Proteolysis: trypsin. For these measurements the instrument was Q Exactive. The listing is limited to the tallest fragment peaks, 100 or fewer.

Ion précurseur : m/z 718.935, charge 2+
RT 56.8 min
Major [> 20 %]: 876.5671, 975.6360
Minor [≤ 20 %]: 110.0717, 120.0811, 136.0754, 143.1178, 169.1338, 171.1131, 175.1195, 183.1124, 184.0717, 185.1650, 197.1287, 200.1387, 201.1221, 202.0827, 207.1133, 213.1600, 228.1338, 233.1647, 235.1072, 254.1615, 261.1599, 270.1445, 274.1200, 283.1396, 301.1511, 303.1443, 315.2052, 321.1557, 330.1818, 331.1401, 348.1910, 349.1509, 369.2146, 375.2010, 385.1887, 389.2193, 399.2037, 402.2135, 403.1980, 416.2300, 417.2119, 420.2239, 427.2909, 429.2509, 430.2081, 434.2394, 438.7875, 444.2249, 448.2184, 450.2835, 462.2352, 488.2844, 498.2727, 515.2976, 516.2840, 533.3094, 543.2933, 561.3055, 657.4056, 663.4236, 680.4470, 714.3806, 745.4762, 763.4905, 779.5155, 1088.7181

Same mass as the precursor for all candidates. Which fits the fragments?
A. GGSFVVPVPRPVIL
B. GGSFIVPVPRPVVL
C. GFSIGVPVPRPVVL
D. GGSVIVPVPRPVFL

Best fit: B
Matched b and y ions by option: 4 for A, 11 for B, 8 for C and 2 for D.

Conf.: near certain, 99%
Marked peaks:
427.2909  y4
680.4470  y6
779.5155  y7
876.5671  y8
438.7875  y8 2+
975.6360  y9
1088.7181  y10
202.0827  b3
349.1509  b4
462.2352  b5
561.3055  b6
213.1600  y2-H2O
663.4236  y6-NH3
184.0717  b3-H2O
331.1401  b4-H2O
444.2249  b5-H2O
543.2933  b6-H2O
321.1557  a4
434.2394  a5
533.3094  a6
169.1338  internal VP-CO
197.1287  internal VP
207.1133  internal SF-CO
233.1647  internal FI-CO
235.1072  internal SF
254.1615  internal PR
261.1599  internal FI
330.1818  internal SFI-H2O
348.1910  internal SFI
450.2835  internal PVPR
120.0811  immonium F